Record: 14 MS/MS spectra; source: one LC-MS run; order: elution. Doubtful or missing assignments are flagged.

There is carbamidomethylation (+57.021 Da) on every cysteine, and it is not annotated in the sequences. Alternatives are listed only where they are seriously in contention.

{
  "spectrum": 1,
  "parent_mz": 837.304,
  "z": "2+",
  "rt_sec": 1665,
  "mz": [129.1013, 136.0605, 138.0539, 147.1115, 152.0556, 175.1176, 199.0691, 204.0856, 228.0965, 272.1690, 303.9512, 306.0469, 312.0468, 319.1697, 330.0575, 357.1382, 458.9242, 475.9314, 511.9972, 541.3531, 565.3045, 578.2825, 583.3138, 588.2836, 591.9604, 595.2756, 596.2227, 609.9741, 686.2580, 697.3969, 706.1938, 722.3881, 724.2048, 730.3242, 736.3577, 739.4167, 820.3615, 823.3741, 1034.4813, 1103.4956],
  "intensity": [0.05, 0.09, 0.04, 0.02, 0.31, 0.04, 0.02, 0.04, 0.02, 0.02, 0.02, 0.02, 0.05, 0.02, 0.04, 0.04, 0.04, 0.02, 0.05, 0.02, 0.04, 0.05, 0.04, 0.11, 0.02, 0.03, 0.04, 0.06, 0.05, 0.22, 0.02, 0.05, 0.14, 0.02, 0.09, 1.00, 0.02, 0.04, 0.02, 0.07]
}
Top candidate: TGS(ph)ESS(ph)QTGTSATSGR
Match confidence: outside chance
Next best: TGS(ph)ESSQT(ph)GTSATSGR [outside chance]; T(ph)GSESS(ph)QTGTSATSGR [outside chance]; TGSES(ph)S(ph)QTGTSATSGR [outside chance]
Peaks accounted for, taking the likeliest candidate: 175.1176 (y(1) +R); 319.1697 (y(3) +SG); 578.2825 (y(6) +SAT); 736.3577 (y(8) +GT); 1034.4813 (y(11)-H3PO4); 228.0965 (b(3)-H3PO4); 357.1382 (b(4)-H3PO4)

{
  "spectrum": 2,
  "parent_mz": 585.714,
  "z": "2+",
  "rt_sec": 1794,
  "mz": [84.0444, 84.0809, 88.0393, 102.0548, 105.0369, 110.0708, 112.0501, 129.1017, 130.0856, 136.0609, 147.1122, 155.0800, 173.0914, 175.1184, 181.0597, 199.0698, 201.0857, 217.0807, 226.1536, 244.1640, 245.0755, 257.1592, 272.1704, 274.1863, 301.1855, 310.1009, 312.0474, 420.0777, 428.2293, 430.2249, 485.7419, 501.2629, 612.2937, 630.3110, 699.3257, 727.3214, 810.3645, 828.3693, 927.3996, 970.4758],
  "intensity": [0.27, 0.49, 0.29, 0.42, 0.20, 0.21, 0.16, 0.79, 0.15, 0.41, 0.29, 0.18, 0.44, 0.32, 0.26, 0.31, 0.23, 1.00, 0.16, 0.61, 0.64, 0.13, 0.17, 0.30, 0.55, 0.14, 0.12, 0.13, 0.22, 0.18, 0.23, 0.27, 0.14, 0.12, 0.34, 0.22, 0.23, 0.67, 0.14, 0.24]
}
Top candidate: none found

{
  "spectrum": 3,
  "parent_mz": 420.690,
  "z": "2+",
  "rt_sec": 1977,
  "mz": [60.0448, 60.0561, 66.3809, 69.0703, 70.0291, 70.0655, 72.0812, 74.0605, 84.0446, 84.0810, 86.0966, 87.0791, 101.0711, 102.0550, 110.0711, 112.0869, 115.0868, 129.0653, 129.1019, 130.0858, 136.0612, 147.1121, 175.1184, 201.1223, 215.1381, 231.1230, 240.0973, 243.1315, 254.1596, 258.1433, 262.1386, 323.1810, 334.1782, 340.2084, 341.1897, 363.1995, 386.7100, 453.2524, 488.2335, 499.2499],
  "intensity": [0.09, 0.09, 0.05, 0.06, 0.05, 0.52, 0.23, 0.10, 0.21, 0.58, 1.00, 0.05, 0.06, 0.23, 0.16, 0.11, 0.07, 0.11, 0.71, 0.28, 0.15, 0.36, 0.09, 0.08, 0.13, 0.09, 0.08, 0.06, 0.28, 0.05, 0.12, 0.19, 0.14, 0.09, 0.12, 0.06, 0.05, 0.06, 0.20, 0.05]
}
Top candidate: unknown

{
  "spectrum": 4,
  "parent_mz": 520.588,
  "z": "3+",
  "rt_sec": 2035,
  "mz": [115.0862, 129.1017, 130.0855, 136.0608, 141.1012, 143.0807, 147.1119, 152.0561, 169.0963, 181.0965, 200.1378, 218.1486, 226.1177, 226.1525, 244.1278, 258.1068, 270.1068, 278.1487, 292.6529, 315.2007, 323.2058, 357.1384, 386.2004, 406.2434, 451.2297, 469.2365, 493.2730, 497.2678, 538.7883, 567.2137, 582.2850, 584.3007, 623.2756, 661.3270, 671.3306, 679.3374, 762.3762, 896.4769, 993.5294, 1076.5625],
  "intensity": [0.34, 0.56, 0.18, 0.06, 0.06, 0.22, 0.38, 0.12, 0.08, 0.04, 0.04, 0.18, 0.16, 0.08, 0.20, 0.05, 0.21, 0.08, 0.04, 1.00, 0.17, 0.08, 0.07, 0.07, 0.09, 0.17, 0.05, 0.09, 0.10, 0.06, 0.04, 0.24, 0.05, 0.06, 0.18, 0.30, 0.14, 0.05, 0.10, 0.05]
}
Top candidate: no peptide assigned

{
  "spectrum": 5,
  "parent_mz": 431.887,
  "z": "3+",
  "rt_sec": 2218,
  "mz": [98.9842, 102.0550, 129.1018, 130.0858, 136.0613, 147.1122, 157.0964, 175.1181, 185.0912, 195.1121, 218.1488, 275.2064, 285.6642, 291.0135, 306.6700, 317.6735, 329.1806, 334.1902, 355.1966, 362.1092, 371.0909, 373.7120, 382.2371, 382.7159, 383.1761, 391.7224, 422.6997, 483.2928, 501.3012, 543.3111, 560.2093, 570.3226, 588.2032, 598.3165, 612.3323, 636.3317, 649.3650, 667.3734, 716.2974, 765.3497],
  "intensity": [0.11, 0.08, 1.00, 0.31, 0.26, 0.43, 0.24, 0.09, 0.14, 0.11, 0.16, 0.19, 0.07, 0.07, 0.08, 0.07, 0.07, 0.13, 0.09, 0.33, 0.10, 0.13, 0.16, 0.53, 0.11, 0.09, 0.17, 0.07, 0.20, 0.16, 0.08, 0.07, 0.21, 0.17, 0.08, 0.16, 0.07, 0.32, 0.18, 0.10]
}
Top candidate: SPATVKS(ph)PVEAK
Match confidence: probable
Next best: none
Molecular formula: C53H93N14O21P
Cleavages seen: 4 of 11
Residues whose order the peaks leave open: S1-P2, A3-S7, P8-E10
Peaks accounted for: 147.1122 (y(1) +K); 218.1488 (y(2) +A); 543.3111 (y(5) +PVE); 185.0912 (b(2) +SP); 129.1018 (y(1)-H2O); 130.0858 (y(1)-NH3); 329.1806 (y(3)-H2O); 612.3323 (y(6)-H3PO4); 306.6700 (y(6)-H3PO4 2+); 157.0964 (a(2)); 102.0550 (E immonium)

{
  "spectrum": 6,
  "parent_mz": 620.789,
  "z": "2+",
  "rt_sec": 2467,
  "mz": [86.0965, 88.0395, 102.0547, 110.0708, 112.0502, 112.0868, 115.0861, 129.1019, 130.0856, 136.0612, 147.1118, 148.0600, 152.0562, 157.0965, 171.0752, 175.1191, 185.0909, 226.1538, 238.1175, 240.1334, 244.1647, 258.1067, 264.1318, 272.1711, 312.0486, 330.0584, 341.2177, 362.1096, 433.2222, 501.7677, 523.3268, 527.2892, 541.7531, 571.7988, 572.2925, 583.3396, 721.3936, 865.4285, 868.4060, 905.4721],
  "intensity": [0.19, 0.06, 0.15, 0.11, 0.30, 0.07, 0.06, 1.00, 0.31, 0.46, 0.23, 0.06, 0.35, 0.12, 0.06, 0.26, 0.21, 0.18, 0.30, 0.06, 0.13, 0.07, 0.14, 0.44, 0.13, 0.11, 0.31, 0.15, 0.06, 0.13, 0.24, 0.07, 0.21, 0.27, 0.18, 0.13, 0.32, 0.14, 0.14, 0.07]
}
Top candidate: S(ph)APPSPPPPGTR
Match confidence: uncertain
Next best: SAPPS(ph)PPPPGTR [outside chance]; TSS(ph)SGPFPRPK [outside chance]
Peaks accounted for, taking the likeliest candidate: 175.1191 (y(1) +R); 527.2892 (y(5)); 721.3936 (y(7) +PP); 905.4721 (y(9) +PS); 501.7677 (y(10) 2+ +P); 238.1175 (b(3)-H3PO4); 571.7988 (p-H3PO4 2+); 112.0868 (R-NH3 immonium)

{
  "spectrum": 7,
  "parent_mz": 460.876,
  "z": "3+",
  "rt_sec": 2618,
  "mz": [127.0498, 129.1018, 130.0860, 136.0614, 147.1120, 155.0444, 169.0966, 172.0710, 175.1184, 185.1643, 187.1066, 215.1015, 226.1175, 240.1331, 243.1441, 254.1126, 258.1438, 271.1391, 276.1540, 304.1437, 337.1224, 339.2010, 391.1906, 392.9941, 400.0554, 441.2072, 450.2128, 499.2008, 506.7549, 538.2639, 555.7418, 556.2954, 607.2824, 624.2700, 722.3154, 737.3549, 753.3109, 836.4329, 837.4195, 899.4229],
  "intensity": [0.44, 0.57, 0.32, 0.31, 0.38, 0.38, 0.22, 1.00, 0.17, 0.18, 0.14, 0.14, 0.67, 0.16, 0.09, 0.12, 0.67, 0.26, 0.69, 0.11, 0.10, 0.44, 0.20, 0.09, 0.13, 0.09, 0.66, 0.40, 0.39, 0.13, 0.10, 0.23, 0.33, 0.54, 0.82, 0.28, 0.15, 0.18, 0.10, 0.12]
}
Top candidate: GNVLPRGS(ph)EDEK
Match confidence: probable
Next best: none
Molecular formula: C53H90N17O24P
Cleavages seen: 5 of 11
Residues whose order the peaks leave open: G1-N2, P5-D10
Peaks accounted for: 147.1120 (y(1) +K); 276.1540 (y(2) +E); 499.2008 (y(8) 2+); 555.7418 (y(9) 2+ +L); 172.0710 (b(2) +GN); 271.1391 (b(3) +V); 129.1018 (y(1)-H2O); 130.0860 (y(1)-NH3); 258.1438 (y(2)-H2O); 899.4229 (y(8)-H3PO4); 450.2128 (y(8)-H3PO4 2+); 506.7549 (y(9)-H3PO4 2+); 155.0444 (b(2)-NH3); 254.1126 (b(3)-NH3); 243.1441 (a(3))

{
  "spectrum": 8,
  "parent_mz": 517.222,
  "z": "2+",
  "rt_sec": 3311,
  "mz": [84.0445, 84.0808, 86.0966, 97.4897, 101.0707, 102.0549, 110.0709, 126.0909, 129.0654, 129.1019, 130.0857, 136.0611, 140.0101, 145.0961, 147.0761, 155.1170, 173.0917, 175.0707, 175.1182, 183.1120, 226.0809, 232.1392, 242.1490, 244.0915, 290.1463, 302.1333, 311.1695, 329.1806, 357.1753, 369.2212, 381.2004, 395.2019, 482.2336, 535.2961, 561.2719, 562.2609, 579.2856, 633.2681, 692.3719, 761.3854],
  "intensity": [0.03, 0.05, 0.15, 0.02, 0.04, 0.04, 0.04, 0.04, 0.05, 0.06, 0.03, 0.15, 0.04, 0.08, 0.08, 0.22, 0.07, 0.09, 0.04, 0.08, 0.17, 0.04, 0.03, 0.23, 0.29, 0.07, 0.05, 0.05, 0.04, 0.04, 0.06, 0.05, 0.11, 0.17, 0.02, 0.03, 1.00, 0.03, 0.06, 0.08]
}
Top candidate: SSS(ph)LPSYGR
Match confidence: secure
Next best: none
Molecular formula: C40H65N12O18P
Cleavages seen: 7 of 8
Residues whose order the peaks leave open: none
Peaks accounted for: 175.1182 (y(1) +R); 232.1392 (y(2) +G); 395.2019 (y(3) +Y); 482.2336 (y(4) +S); 579.2856 (y(5) +P); 290.1463 (y(5) 2+); 692.3719 (y(6) +L); 175.0707 (b(2) +SS); 561.2719 (y(5)-H2O); 562.2609 (y(5)-NH3); 761.3854 (y(7)-H3PO4); 381.2004 (y(7)-H3PO4 2+); 244.0915 (b(3)-H3PO4); 357.1753 (b(4)-H3PO4); 147.0761 (a(2)); 86.0966 (L/I immonium)

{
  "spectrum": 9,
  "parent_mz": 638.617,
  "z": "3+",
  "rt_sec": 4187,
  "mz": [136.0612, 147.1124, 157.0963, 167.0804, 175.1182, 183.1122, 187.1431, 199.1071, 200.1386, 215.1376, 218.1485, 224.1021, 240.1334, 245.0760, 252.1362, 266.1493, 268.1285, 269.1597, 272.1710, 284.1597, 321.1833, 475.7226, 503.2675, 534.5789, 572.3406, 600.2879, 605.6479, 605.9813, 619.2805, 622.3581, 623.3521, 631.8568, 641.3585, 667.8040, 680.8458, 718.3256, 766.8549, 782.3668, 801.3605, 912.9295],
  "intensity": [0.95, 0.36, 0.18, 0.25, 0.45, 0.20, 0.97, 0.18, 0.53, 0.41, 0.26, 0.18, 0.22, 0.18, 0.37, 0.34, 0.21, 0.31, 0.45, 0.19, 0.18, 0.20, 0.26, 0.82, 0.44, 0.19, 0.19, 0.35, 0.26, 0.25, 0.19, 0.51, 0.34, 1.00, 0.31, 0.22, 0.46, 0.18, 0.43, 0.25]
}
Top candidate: TLS(ph)PTPSAEGFQDGRDR
Match confidence: secure
Next best: none
Molecular formula: C76H121N24O32P
Cleavages seen: 8 of 16
Residues whose order the peaks leave open: T1-L2, S7-E9, G10-D13, G14-D16
Peaks accounted for: 175.1182 (y(1) +R); 503.2675 (y(4) +GRD); 252.1362 (y(4) 2+); 475.7226 (y(8) 2+); 619.2805 (y(11) 2+ +SAE); 667.8040 (y(12) 2+ +P); 718.3256 (y(13) 2+ +T); 766.8549 (y(14) 2+ +P); 215.1376 (b(2) +TL); 801.3605 (y(15)-H3PO4 2+); 284.1597 (b(3)-H3PO4); 187.1431 (a(2))

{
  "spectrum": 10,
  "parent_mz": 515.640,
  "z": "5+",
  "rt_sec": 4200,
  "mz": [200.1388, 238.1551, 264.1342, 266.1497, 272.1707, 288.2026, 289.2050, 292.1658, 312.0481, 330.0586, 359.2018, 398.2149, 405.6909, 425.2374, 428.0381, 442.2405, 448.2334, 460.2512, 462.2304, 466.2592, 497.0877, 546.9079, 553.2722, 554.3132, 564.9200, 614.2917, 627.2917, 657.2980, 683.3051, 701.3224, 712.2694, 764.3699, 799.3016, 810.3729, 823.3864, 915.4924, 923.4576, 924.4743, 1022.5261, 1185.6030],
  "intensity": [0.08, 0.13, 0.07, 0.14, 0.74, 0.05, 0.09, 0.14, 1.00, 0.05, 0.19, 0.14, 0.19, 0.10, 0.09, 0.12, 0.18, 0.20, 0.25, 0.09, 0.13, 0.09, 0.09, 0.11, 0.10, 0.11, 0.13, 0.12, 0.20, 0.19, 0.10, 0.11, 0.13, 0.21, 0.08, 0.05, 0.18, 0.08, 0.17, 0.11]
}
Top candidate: AKTDHGAEIVYKS(ph)PVVSGDTS(ph)PR
Match confidence: uncertain
Next best: AKTDHGAEIVYKS(ph)PVVSGDT(ph)SPR [outside chance]; AKTDHGAEIVYKS(ph)PVVS(ph)GDTSPR [outside chance]
Peaks accounted for, taking the likeliest candidate: 272.1707 (y(2) +PR); 712.2694 (y(6)); 799.3016 (y(7) +S); 200.1388 (b(2) +AK); 553.2722 (b(5) +TDH); 810.3729 (b(8) +GAE); 405.6909 (b(8) 2+); 923.4576 (b(9) +I); 462.2304 (b(9) 2+); 1022.5261 (b(10) +V); 1185.6030 (b(11) +Y); 442.2405 (y(4)-H3PO4); 614.2917 (y(6)-H3PO4); 701.3224 (y(7)-H3PO4); 292.1658 (int YK)

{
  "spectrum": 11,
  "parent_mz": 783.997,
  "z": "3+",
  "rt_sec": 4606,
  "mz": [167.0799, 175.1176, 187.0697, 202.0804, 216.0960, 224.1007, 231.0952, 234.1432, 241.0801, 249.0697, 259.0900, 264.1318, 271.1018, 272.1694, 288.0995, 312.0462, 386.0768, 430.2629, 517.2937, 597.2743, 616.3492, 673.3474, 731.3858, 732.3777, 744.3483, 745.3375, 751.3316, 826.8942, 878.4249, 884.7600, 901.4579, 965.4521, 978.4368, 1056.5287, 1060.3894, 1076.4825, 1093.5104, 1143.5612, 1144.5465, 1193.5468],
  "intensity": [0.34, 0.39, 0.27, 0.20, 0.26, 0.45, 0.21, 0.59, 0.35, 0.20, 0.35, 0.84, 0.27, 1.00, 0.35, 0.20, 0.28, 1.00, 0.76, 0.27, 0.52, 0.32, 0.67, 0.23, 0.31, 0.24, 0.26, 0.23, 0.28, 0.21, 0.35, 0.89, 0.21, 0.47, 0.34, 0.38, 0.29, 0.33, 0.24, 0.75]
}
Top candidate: SNS(ph)LDDSTEEVQSM(ox)DVSPVSK
Match confidence: uncertain
Next best: SNSLDDS(ph)TEEVQSM(ox)DVSPVSK [outside chance]; SNSLDDST(ph)EEVQSM(ox)DVSPVSK [outside chance]; S(ph)NSLDDSTEEVQSM(ox)DVSPVSK [outside chance]
Peaks accounted for, taking the likeliest candidate: 234.1432 (y(2) +SK); 430.2629 (y(4) +PV); 517.2937 (y(5) +S); 731.3858 (y(7) +DV); 878.4249 (y(8) +M(ox)); 965.4521 (y(9) +S); 1093.5104 (y(10) +Q); 202.0804 (b(2) +SN); 901.4579 (y(9)-CH4SO); 1076.4825 (y(10)-NH3); 271.1018 (b(3)-H3PO4); 1060.3894 (b(10)-H3PO4); 751.3316 (p-H3PO4 3+)

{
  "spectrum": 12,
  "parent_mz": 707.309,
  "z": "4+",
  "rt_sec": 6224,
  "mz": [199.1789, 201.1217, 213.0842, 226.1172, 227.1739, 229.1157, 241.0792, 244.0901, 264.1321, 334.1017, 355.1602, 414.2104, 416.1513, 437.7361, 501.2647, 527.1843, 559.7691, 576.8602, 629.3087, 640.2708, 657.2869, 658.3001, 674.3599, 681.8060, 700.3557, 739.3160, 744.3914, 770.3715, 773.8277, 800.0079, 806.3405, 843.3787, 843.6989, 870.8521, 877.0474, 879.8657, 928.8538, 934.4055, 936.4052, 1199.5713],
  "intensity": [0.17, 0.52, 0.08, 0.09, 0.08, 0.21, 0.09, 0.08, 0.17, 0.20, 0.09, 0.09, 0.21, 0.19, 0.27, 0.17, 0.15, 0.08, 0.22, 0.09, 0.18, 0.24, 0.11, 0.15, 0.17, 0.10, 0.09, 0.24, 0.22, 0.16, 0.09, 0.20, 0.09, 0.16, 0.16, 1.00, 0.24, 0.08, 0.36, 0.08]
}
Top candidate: VTLQDYHLPDS(ph)DEDEDEETAIRR
Match confidence: probable
Next best: none
Molecular formula: C114H177N32O50P
Cleavages seen: 6 of 22
Residues whose order the peaks leave open: V1-T2, L3-L8, P9-S11, E13-D14, E15-D16, E17-R23
Peaks accounted for: 437.7361 (y(7) 2+); 559.7691 (y(9) 2+ +ED); 681.8060 (y(11) 2+ +ED); 739.3160 (y(12) 2+ +D); 928.8538 (y(15) 2+ +PDS(ph)); 201.1217 (b(2) +VT); 773.8277 (y(13)-H3PO4 2+); 879.8657 (y(15)-H3PO4 2+); 936.4052 (y(16)-H3PO4 2+); 414.2104 (int YHL); 416.1513 (int DYH)

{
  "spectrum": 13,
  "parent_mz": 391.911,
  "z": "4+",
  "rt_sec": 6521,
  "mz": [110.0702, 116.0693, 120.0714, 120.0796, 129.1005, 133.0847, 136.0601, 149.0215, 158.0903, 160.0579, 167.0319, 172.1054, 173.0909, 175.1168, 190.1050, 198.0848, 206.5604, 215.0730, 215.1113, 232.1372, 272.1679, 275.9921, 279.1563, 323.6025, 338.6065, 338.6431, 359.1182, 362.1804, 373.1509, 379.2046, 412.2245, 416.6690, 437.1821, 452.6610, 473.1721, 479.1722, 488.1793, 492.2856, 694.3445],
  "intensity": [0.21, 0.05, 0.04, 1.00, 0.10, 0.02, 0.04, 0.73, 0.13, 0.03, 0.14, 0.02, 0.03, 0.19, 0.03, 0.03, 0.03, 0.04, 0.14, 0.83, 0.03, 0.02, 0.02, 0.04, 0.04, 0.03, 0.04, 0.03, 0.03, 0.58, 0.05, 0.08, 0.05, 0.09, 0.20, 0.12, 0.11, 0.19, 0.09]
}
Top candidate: unidentified

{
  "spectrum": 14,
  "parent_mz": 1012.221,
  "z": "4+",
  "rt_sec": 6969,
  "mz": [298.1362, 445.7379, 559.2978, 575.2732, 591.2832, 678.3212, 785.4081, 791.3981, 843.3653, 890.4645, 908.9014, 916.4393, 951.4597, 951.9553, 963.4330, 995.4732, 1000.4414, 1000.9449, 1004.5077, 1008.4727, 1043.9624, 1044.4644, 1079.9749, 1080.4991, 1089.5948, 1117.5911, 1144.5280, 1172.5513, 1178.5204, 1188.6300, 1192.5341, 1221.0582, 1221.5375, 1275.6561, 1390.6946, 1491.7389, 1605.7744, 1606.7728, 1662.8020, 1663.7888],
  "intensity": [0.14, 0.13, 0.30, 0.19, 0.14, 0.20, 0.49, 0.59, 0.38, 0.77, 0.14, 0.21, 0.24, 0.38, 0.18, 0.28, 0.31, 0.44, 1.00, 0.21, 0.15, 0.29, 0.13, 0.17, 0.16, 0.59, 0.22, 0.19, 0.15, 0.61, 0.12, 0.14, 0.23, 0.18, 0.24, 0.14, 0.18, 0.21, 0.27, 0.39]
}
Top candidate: (pyro)-QRPPESLVNLASDTNGPEASPSPCRPQPQS(ph)PLGNQEK
Match confidence: favoured
Next best: (pyro)-QRPPESLVNLASDTNGPEASPS(ph)PCRPQPQSPLGNQEK [outside chance]
Peaks accounted for, taking the likeliest candidate: 575.2732 (y(5)); 785.4081 (y(7) +PL); 1000.4414 (y(17) 2+); 1043.9624 (y(18) 2+ +S); 1192.5341 (y(21) 2+ +PEA); 591.2832 (b(5)); 678.3212 (b(6) +S); 791.3981 (b(7) +L); 890.4645 (b(8) +V); 445.7379 (b(8) 2+); 1004.5077 (b(9) +N); 1117.5911 (b(10) +L); 559.2978 (b(10) 2+); 1188.6300 (b(11) +A); 1275.6561 (b(12) +S); 1390.6946 (b(13) +D); 1491.7389 (b(14) +T); 1605.7744 (b(15) +N); 1662.8020 (b(16) +G); 951.4597 (y(17)-H3PO4 2+); 1089.5948 (a(10)); 298.1362 (int PEA); 951.9553 (y(17)-H3PO4 2+ isotope); 1000.9449 (y(17) 2+ isotope); 1044.4644 (y(18) 2+ isotope); 1606.7728 (b(15) isotope)

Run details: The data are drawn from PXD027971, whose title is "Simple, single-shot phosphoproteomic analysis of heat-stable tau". Species in the dataset: Macaca mulatta and Rattus norvegicus. Protease for the digest: trypsin. Measurements were performed with Q Exactive as the instrument.